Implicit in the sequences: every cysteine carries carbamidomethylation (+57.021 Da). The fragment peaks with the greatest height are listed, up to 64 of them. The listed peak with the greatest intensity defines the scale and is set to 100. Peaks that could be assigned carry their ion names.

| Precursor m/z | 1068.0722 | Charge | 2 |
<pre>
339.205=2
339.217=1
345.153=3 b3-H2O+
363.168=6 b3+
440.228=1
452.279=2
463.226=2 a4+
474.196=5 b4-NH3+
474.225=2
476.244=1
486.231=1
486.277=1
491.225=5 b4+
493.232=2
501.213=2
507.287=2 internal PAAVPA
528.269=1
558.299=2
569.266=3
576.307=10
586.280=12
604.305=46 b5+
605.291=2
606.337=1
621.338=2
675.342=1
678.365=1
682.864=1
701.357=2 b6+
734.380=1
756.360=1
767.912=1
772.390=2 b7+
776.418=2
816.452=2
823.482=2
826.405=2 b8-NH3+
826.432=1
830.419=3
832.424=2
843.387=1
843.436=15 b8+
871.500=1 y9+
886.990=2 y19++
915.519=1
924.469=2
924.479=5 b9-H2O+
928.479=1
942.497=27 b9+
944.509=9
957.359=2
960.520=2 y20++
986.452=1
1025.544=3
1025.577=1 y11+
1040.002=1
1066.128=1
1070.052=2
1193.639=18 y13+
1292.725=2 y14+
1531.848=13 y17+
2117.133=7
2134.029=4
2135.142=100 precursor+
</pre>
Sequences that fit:
1. QSFQLPAAVPAPGPSALTASPK, probability 90%
Chemical formula: C97H155N25O29
Matched intensity: 72%
Bonds covered: 10 of 21
From protein: Outer membrane protein-like protein (Amuc_1061, B2UR02)
Protein's organism: Akkermansia muciniphila
Residues the ladder does not order: Q1-S2, P10-A11, P12-G13, P14-K22

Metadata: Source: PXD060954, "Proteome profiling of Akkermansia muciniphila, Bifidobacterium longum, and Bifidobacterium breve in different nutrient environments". Origin (species): Akkermansia muciniphila ATCC BAA-835. Sample conditions: strain: ATCC BAA-835; treatment: monoculture; medium: BHI base medium; material: cell pellet; time: 24 h. Enzymatic digestion was performed using trypsin. Analysis was carried out on timsTOF Pro.